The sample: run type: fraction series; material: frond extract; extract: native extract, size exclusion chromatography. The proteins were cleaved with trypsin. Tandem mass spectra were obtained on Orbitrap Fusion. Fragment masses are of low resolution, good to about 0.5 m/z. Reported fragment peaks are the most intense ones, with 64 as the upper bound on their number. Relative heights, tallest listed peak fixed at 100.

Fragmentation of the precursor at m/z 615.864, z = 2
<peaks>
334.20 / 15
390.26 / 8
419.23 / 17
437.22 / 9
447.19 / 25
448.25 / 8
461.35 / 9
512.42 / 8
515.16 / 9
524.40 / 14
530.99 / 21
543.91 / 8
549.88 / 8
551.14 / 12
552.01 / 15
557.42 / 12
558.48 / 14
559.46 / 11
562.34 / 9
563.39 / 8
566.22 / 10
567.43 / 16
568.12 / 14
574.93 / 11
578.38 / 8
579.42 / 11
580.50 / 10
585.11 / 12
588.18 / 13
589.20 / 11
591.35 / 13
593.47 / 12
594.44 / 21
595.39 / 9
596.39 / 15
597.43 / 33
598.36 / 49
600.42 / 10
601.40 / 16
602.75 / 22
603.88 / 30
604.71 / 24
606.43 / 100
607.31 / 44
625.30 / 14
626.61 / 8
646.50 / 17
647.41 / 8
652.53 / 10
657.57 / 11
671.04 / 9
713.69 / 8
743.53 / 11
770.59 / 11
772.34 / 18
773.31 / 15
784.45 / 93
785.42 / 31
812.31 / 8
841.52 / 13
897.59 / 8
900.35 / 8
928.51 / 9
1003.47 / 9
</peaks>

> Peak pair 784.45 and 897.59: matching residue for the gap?
Between the peaks lies a gap of 113.14, matching leucine or isoleucine (L/I), for which the residue mass is 113.08.

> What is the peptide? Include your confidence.
- VAYLPILASQR (prob. 0.99)

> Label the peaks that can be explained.
b3+ = 334.20 | y3+ = 390.26 | a4+ = 419.23 | b4+ = 447.19 | b4+ 13C = 448.25 | y4+ = 461.35 | y9++ = 530.99 | precursor-H2O++ = 606.43 | b6+ = 657.57 | b7+ = 770.59 | y7+ = 784.45 | y7+ 13C = 785.42 | b8+ = 841.52 | y8+ = 897.59 | b9+ = 928.51

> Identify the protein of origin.
Calnexin (KP509_38G034600, A0A8T2Q3P9), residues 433 to 443.

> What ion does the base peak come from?
It is precursor-H2O++ at m/z 606.43: the whole peptide after loss of water.